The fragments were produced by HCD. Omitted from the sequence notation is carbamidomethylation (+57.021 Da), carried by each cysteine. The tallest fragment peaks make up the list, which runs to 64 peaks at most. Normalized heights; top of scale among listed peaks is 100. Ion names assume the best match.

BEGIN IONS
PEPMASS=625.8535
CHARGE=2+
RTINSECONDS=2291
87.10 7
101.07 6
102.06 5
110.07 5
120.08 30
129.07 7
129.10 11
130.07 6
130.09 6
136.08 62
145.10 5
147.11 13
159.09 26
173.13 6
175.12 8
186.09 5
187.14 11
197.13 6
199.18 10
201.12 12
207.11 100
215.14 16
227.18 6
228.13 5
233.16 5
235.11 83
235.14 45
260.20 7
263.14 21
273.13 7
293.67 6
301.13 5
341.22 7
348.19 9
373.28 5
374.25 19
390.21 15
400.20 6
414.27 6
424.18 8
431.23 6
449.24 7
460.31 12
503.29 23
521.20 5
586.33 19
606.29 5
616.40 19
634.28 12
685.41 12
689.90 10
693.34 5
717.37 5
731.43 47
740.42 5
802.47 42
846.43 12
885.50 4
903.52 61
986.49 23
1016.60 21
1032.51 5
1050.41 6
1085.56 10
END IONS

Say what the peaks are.
F immonium 120.08
y1-H2O 129.10
y1-NH3 130.09
y1 147.11
int SL-CO 173.13
int IT-CO 187.14
int IT-H2O 197.13
int LL-CO 199.18
int SL 201.12
a2 207.11
int IT 215.14
int LL 227.18
b2 235.11
y2 260.20
b3 348.19
y3 373.28
b4-H2O 431.23
b4 449.24
y4 460.31
y6 616.40
y7 731.43
y8 802.47
y9-H2O 885.50
y9 903.52
y10 1016.60

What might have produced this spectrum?
SFITAN(+0.98)GVSLLK (99%)

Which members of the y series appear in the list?
y1, y2, y3, y4, y6, y7, y8, y9 and y10.